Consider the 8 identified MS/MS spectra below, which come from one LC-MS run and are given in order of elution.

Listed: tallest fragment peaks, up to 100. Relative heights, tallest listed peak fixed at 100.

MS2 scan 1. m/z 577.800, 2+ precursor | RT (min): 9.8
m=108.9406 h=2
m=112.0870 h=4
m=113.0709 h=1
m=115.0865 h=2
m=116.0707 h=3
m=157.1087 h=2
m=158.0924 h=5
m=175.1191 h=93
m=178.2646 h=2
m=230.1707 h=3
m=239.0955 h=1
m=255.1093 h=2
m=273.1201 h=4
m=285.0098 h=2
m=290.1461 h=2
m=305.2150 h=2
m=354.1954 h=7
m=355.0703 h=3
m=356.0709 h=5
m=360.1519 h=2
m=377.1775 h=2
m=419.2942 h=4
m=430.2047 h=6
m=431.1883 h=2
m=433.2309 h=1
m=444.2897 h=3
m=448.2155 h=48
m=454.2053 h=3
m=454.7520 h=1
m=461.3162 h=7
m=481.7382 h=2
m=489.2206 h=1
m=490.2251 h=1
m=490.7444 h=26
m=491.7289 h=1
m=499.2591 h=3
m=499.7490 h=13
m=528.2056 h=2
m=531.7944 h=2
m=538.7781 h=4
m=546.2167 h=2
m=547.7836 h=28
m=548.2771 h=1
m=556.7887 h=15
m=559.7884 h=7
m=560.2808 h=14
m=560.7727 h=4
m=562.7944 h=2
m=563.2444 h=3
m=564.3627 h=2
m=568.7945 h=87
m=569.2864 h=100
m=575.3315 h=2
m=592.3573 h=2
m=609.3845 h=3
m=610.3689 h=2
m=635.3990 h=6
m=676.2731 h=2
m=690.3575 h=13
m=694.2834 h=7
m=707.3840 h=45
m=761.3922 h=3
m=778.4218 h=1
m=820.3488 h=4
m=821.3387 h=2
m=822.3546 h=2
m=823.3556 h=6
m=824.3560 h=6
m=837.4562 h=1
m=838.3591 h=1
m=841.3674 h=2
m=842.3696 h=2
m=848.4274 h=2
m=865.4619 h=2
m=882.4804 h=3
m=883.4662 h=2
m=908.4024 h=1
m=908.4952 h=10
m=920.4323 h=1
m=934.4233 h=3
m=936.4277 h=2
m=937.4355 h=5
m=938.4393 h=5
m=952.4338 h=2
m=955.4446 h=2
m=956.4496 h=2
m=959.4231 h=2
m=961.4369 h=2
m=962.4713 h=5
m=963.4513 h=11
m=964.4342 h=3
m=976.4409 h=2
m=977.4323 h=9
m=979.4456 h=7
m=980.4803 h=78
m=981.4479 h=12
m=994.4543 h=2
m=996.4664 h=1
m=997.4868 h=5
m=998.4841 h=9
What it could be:
* (+304.21)-RMDASDR - 99%
Modified residues: a TMTpro tag on the N-terminus
Theoretical neutral mass: 1153.5834 Da
Matched intensity: 67%
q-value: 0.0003
Fragment annotation:
imm R-NH3	112.0870
y1-H2O	157.1087
y1-NH3	158.0924
y1	175.1191
y2-NH3	273.1201
y2	290.1461
cleaved tag	305.2150
y3-NH3	360.1519
y3	377.1775
y4-H2O	430.2047
y4-NH3	431.1883
b5(2+)	433.2309
y4	448.2155
b1	461.3162
b6-H2O(2+)	481.7382
b6(2+)	490.7444
y5-NH3	546.2167
y5	563.2444
a2	564.3627
precursor-H2O(2+)	568.7945
precursor-NH3(2+)	569.2864
b2-NH3	575.3315
b2	592.3573
y6-H2O	676.2731
b3-NH3	690.3575
y6	694.2834
b3	707.3840
b4-NH3	761.3922
b4	778.4218
b5-NH3	848.4274
b6-H2O	962.4713
b6-NH3	963.4513
b6	980.4803

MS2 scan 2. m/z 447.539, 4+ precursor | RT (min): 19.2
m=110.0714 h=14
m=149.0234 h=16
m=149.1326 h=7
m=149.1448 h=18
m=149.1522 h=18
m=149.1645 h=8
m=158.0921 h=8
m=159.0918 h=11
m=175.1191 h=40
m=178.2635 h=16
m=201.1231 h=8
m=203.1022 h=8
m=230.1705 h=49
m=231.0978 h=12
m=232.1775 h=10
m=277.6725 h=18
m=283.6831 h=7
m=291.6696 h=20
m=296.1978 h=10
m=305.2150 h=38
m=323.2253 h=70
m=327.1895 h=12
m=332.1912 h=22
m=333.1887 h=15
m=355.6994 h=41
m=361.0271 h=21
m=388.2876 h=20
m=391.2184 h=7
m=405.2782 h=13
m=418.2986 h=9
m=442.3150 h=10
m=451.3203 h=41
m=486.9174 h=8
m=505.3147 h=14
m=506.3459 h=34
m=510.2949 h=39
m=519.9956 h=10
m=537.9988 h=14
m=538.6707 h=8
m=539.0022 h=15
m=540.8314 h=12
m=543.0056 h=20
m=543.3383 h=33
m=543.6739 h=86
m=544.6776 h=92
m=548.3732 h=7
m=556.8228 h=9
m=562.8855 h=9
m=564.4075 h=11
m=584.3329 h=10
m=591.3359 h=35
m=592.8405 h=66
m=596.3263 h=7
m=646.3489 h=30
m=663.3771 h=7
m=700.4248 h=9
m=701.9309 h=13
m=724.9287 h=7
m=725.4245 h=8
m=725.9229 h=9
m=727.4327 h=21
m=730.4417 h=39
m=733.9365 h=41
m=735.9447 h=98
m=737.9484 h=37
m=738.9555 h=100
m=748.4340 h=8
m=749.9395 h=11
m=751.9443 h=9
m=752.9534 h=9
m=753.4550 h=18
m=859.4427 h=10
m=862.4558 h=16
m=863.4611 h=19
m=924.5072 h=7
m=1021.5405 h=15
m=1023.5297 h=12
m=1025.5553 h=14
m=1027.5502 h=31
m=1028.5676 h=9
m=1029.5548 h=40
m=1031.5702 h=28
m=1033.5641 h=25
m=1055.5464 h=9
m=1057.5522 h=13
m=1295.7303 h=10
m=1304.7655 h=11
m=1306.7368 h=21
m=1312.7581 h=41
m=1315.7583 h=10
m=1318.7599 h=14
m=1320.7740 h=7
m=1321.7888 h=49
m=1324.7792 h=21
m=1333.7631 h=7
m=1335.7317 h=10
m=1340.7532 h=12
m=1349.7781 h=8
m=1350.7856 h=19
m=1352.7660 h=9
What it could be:
* (+304.21)-SRDIGAK(+304.21)K(+304.21) - 90%
Modified residues: a TMTpro tag on the N-terminus, a TMTpro tag on K7 and a TMTpro tag on K8
Theoretical neutral mass: 1786.1247 Da
Matched intensity: 9%
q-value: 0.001
Fragment annotation:
cleaved tag	305.2150
b3(2+)	332.1912
y2(2+)	442.3150
y1	451.3203
y4(2+)	506.3459
y5(2+)	562.8855
b3-NH3	646.3489
b3	663.3771

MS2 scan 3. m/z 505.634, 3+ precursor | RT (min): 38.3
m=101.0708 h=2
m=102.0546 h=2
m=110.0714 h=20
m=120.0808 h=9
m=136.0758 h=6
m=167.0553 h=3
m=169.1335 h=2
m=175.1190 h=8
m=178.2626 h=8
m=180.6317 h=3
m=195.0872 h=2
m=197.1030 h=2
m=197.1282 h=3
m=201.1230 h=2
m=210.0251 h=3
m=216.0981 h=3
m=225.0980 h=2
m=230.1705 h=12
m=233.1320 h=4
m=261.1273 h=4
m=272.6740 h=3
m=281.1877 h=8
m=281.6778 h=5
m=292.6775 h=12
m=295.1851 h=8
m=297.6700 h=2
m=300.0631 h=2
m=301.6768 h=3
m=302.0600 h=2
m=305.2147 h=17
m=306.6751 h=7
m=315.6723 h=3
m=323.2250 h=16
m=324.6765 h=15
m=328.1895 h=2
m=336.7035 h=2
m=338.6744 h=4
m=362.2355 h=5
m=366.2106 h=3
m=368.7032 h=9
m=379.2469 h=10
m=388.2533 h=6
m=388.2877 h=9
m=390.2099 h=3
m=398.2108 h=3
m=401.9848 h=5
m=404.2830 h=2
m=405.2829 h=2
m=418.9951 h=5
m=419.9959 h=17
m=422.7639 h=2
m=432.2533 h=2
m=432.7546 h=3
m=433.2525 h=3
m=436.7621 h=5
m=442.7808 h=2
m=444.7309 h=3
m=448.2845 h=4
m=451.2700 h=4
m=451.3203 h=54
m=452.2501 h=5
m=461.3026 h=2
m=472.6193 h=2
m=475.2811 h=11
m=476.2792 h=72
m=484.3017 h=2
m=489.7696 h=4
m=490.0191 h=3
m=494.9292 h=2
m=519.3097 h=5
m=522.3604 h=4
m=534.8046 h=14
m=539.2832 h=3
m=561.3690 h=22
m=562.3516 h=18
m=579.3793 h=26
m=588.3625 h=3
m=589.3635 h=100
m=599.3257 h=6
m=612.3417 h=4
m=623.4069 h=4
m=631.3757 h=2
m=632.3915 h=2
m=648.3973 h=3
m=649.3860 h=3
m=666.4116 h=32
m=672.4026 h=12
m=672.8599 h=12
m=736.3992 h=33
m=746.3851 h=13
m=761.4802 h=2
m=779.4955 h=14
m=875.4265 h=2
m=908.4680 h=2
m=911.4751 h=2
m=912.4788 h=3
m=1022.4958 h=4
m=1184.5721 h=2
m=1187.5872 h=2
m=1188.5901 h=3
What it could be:
* (+304.21)-GNIM(+15.99)LSQK(+304.21) - 99%
Modified residues: a TMTpro tag on the N-terminus, oxidation on M4 and a TMTpro tag on K8
Theoretical neutral mass: 1513.8783 Da
Matched intensity: 53%
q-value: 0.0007
Fragment annotation:
imm Q	101.0708
int. LS	201.1230
int. SQ	216.0981
int. IM(+15.99)-CO	233.1320
int. IM(+15.99)	261.1273
y2-NH3(2+)	281.6778
cleaved tag	305.2147
b1	362.2355
a2	448.2845
y1	451.3203
b2	476.2792
precursor-CH4SO(3+)	484.3017
a3	561.3690
y2-NH3	562.3516
y2	579.3793
b3	589.3635
y3-H2O	648.3973
y3-NH3	649.3860
y3	666.4116
b4-CH4SO	672.4026
b4	736.3992
y4-H2O	761.4802
y4	779.4955

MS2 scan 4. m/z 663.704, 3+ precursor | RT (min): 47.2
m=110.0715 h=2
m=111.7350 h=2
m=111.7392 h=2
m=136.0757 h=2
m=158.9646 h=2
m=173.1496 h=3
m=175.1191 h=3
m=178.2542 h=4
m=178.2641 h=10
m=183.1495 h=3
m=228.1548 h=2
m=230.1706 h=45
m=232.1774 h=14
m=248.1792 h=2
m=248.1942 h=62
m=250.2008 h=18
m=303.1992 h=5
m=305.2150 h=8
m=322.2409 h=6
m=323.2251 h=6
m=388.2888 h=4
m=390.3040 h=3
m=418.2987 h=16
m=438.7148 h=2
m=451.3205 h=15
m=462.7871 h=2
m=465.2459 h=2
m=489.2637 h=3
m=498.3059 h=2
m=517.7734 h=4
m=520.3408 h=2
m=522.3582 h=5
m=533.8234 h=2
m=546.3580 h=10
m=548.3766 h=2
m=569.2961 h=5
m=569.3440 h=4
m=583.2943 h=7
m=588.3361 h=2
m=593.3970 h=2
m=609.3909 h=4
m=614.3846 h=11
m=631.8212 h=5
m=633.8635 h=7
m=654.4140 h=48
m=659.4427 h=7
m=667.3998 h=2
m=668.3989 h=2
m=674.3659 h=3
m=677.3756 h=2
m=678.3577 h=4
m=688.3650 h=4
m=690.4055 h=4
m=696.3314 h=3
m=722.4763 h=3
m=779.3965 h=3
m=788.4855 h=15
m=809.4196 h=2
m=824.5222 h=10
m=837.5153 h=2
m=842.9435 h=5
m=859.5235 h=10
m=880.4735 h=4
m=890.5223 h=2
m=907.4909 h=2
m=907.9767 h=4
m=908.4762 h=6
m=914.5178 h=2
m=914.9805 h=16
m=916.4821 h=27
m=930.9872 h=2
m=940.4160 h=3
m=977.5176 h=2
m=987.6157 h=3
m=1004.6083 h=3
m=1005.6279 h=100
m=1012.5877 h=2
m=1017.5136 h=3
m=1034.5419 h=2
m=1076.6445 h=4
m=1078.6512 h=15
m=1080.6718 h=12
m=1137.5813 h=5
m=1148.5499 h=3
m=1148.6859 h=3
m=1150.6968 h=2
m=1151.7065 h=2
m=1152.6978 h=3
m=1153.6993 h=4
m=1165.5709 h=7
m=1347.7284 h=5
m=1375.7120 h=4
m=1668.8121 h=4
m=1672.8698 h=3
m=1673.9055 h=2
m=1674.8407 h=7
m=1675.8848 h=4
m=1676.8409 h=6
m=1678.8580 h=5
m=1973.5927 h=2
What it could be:
* (+304.21)-C(+57.02)IRNEGMPIYK(+304.21) - 90%
Modified residues: a TMTpro tag on the N-terminus, carbamidomethylation on C1 and a TMTpro tag on K11
Theoretical neutral mass: 1988.0833 Da
Matched intensity: 14%
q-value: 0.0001
Fragment annotation:
imm Y	136.0757
cleaved tag	305.2150
y1	451.3205
b1	465.2459
b5(2+)	489.2637
b6(2+)	517.7734
b7(2+)	583.2943
y2	614.3846
b8(2+)	631.8212
b9(2+)	688.3650
y4	824.5222
b5	977.5176
y6	1012.5877
b6-NH3	1017.5136
b6	1034.5419
a7	1137.5813
b7-NH3	1148.5499
b7	1165.5709
a9	1347.7284
b9	1375.7120

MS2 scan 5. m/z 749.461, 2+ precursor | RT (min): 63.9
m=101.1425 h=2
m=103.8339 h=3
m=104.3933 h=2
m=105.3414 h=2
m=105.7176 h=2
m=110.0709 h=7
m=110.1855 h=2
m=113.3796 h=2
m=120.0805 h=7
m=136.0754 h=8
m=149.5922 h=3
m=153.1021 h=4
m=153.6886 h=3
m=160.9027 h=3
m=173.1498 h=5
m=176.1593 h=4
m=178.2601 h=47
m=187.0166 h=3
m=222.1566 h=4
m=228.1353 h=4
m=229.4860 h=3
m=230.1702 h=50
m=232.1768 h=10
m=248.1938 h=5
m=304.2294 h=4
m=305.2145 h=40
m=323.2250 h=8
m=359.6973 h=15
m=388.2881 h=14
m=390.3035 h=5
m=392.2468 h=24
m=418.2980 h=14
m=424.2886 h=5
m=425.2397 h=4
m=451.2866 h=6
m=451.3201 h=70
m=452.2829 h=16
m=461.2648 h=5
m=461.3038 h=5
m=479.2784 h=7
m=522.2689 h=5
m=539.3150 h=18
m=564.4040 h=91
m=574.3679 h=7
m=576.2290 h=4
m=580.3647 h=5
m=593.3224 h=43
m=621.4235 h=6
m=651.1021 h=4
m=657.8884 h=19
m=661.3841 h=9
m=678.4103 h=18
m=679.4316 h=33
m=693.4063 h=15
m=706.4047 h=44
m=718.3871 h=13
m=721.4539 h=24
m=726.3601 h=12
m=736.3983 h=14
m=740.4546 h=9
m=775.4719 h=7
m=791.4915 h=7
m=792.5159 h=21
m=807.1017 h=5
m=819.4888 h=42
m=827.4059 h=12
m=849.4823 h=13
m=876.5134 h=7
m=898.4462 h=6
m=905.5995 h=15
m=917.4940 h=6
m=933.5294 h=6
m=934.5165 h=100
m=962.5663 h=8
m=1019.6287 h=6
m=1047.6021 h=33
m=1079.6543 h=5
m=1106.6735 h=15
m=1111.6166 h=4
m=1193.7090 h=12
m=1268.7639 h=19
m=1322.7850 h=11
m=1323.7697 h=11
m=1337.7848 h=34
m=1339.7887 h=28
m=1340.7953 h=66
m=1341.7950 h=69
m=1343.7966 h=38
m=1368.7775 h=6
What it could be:
* (+304.21)-SSNLLDLK(+304.21) - 99%
Modified residues: a TMTpro tag on the N-terminus and a TMTpro tag on K8
Theoretical neutral mass: 1496.9059 Da
Matched intensity: 44%
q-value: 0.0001
Fragment annotation:
cleaved tag	305.2145
b1	392.2468
a2	451.2866
y1	451.3201
b2-H2O	461.2648
b2	479.2784
y2	564.4040
b3	593.3224
a4	678.4103
y3	679.4316
b4	706.4047
precursor-H2O(2+)	740.4546
a5	791.4915
y4	792.5159
b5	819.4888
y5	905.5995
b6-NH3	917.4940
b6	934.5165
b7	1047.6021
y7	1106.6735

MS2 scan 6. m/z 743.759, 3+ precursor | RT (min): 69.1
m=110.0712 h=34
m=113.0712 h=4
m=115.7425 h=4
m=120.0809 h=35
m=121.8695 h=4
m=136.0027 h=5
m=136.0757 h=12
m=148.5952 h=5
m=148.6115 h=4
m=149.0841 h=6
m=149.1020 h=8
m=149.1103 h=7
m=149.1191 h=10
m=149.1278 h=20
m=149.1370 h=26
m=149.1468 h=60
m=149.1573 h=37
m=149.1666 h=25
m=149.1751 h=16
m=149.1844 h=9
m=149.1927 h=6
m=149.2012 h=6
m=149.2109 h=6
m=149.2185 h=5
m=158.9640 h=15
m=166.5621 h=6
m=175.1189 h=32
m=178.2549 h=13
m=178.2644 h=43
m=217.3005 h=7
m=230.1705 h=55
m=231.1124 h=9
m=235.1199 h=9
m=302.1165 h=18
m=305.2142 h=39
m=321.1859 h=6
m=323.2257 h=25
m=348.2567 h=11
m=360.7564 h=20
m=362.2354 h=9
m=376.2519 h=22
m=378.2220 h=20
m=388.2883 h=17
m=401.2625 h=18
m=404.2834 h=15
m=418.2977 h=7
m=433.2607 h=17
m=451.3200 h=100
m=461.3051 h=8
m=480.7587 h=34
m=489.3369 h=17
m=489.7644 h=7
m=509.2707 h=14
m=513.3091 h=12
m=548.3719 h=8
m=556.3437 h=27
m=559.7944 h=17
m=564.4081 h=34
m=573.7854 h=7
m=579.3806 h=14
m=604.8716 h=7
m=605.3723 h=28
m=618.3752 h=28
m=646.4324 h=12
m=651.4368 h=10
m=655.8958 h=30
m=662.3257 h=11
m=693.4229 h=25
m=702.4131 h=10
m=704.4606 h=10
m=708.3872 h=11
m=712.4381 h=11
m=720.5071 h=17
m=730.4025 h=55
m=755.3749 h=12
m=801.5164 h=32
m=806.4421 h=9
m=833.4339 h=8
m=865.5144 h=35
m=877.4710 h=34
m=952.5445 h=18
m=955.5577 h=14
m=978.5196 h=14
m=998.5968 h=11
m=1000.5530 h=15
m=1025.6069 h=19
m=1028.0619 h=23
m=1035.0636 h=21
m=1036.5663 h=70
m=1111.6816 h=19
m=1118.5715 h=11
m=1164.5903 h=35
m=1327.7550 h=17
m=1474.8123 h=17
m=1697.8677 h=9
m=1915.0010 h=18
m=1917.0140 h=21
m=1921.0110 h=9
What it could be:
* (+304.21)-ALEHFTDLYDIK(+304.21)R - 99%
Modified residues: a TMTpro tag on the N-terminus and a TMTpro tag on K12
Theoretical neutral mass: 2228.2450 Da
Matched intensity: 23%
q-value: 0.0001
Fragment annotation:
imm H	110.0712
imm F	120.0809
imm Y	136.0757
y1	175.1189
cleaved tag	305.2142
a1	348.2567
y3(2+)	360.7564
b1	376.2519
b4(2+)	378.2220
b2	489.3369
y6(2+)	556.3437
b7(2+)	559.7944
b3	618.3752
y3	720.5071
b10(2+)	755.3749
y10(2+)	806.4421
y5	998.5968
y6	1111.6816
b7	1118.5715
y8	1327.7550
y9	1474.8123

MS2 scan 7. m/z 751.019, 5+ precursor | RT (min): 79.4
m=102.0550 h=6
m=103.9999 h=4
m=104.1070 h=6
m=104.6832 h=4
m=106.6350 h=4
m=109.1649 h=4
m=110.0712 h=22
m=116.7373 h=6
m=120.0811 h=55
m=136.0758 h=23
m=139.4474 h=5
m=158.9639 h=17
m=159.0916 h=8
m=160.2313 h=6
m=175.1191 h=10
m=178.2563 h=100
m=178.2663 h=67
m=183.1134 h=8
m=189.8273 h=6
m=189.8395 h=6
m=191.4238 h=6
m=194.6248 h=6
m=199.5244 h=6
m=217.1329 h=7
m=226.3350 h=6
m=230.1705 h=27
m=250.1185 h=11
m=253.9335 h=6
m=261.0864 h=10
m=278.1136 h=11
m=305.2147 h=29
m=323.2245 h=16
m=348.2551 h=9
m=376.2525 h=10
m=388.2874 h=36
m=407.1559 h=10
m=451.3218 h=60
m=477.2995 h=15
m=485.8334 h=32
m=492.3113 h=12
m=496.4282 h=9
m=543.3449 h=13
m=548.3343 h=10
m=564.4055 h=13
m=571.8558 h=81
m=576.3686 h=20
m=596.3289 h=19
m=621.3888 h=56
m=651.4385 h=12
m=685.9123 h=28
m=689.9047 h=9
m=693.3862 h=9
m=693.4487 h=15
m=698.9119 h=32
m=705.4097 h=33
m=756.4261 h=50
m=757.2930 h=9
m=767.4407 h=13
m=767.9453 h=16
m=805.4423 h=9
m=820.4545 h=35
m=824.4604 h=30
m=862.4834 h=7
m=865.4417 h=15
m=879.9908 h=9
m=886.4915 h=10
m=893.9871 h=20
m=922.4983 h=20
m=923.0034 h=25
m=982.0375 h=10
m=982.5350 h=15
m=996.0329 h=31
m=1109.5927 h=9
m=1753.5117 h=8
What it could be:
* (+304.21)-ATVEC(+57.02)VK(+304.21)DQFGFINYEVGDSK(+304.21)K(+304.21) - 99%
Modified residues: a TMTpro tag on the N-terminus, carbamidomethylation on C5, a TMTpro tag on K7, a TMTpro tag on K21 and a TMTpro tag on K22
Theoretical neutral mass: 3750.0445 Da
Matched intensity: 59%
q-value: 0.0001
Fragment annotation:
imm E	102.0550
imm F	120.0811
imm Y	136.0758
int. NY-CO	250.1185
int. NY	278.1136
cleaved tag	305.2147
a1	348.2551
b1	376.2525
int. NYE	407.1559
y1	451.3218
b2	477.2995
y3(2+)	485.8334
y4(2+)	543.3449
int. K(+304.21)D	548.3343
y5(2+)	571.8558
b3	576.3686
y6(2+)	621.3888
y7(2+)	685.9123
b7-H2O(2+)	689.9047
b7(2+)	698.9119
b4	705.4097
b8(2+)	756.4261
y8(2+)	767.4407
y8(2+) iso1	767.9453
b9(2+)	820.4545
y9(2+)	824.4604
b5	865.4417
b10(2+)	893.9871
b11(2+)	922.4983
b11(2+) iso1	923.0034
b12(2+)	996.0329
b14(2+)	1109.5927

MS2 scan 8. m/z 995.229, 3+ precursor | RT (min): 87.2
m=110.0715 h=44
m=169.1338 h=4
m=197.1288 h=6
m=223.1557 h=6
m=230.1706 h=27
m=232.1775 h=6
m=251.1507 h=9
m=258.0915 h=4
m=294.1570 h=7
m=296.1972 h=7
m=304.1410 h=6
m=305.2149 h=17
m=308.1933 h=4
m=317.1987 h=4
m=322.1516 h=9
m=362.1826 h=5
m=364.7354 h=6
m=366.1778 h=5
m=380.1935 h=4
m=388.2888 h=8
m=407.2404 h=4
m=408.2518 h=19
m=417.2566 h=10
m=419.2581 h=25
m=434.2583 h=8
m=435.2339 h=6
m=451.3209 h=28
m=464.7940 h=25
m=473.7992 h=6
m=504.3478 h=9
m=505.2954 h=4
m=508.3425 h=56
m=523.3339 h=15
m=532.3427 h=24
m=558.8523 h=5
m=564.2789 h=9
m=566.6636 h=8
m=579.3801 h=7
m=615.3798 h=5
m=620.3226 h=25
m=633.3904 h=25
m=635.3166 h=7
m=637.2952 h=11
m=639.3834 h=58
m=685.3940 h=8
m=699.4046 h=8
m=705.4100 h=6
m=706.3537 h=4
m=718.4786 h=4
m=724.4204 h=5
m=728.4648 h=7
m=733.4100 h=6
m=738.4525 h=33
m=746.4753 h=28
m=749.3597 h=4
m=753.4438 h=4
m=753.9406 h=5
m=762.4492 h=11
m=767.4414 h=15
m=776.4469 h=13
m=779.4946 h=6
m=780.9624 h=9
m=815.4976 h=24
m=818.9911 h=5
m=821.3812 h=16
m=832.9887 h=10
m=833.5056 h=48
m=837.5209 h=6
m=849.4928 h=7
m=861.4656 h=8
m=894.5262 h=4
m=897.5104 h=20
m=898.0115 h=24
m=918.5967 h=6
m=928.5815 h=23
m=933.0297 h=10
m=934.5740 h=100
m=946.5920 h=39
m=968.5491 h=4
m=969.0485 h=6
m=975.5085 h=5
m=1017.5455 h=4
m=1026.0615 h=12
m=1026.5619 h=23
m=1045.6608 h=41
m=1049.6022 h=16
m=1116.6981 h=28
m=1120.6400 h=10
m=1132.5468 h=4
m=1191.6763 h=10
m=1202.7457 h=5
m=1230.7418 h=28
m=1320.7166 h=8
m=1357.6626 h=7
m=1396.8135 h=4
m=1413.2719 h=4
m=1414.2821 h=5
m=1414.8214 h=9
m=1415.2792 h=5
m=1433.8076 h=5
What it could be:
* (+304.21)-EADIQNFTSFISK(+304.21)DSIQK(+304.21) - 90%
Modified residues: a TMTpro tag on the N-terminus, a TMTpro tag on K13 and a TMTpro tag on K18
Theoretical neutral mass: 2982.6484 Da
Matched intensity: 9%
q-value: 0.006
Fragment annotation:
cleaved tag	305.2149
b1	434.2583
y1	451.3209
b2	505.2954
y2	579.3801
b3	620.3226
a4	705.4100
b4	733.4100
y4	779.4946
b5	861.4656
y5	894.5262
b6	975.5085

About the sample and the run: In terms of species, the sample is from Mus musculus. Sample details: material: heart. The protease here was trypsin. The instrument was Orbitrap Fusion Lumos, and the fragmentation method was HCD.